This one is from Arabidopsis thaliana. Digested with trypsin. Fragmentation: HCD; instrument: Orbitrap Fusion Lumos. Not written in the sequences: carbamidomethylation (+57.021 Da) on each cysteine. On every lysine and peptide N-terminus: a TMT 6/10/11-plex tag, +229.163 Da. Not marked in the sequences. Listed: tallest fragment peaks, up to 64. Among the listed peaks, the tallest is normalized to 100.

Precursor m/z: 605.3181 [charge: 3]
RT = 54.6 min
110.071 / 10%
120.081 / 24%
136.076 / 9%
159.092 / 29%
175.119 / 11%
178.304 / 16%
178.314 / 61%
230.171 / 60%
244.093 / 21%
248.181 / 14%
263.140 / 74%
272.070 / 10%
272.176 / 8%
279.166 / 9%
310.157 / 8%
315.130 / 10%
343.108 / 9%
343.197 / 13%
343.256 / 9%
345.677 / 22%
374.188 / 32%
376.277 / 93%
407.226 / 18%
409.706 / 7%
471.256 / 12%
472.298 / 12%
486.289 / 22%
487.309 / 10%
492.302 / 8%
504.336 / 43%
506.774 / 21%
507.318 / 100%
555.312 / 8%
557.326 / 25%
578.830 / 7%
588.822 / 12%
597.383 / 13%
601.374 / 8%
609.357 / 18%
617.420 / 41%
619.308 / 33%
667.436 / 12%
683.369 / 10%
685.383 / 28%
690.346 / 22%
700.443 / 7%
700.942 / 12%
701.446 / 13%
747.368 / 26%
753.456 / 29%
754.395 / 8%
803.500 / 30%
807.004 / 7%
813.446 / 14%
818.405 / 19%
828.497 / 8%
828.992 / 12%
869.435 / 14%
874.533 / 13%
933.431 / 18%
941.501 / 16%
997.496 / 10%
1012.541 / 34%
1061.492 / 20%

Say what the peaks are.
Imm-F	120.08
intact tag	230.17
internal-GAD	244.09
internal-ADQ	315.13
y1+	376.28
y2+	507.32
b4-CH4SO+	555.31
b4+	619.31
b6-CH4SO+	683.37
b5+	690.35
b6+	747.37
y4+	753.46
b7+	818.41
b8-CH4SO+	869.44
b8+	933.43
b9-CH4SO+	997.50
b9+	1061.49

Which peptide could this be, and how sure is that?
1. M[+15.9949]GGQAGADQFVMK (99%)
Probable second peptide in the scan: QQAQQQAWLQK/3 at m/z 605.68, with b2+ 486.29, y2+ 504.34, b3+ 557.33, y3+ 617.42, b4+ 685.38, y4+ 803.50, b5+ 813.45, y5+ 874.53, b6+ 941.50, b7+ 1012.54